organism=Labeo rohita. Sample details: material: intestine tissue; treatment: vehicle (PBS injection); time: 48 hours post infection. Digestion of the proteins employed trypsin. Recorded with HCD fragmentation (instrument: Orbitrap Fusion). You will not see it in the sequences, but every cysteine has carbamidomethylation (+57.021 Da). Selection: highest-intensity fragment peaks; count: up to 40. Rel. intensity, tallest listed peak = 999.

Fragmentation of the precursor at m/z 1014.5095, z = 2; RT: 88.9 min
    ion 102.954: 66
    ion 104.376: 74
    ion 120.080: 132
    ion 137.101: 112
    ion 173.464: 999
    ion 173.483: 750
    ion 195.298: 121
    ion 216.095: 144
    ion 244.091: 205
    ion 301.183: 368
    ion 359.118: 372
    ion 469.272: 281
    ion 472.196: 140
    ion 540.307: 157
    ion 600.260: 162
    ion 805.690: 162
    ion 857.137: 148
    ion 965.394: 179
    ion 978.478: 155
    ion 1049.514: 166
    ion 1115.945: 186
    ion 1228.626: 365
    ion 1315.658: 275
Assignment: NEDIQLSPFMAEIAPAPGK
Match confidence: 99%
Chemical formula: C90H142N22O29S | Precursor mass error: +0.5 ppm | Share of listed intensity explained: 45% | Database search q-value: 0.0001 | Order not fixed by the main ion series: N1-E2, P8-I13, P15-A16, P17-K19
Marked peaks:
    ion 102.954: 66 [none]
    ion 104.376: 74 [none]
    ion 120.080: 132 [immonium F]
    ion 137.101: 112 [none]
    ion 173.464: 999 [none]
    ion 173.483: 750 [none]
    ion 195.298: 121 [none]
    ion 216.095: 144 [a(2)]
    ion 244.091: 205 [b(2)]
    ion 301.183: 368 [y(3)]
    ion 359.118: 372 [b(3)]
    ion 469.272: 281 [y(5)]
    ion 472.196: 140 [b(4)]
    ion 540.307: 157 [y(6)]
    ion 600.260: 162 [b(5)]
    ion 805.690: 162 [none]
    ion 857.137: 148 [none]
    ion 965.394: 179 [none]
    ion 978.478: 155 [none]
    ion 1049.514: 166 [none]
    ion 1115.945: 186 [none]
    ion 1228.626: 365 [y(12)]
    ion 1315.658: 275 [y(13)]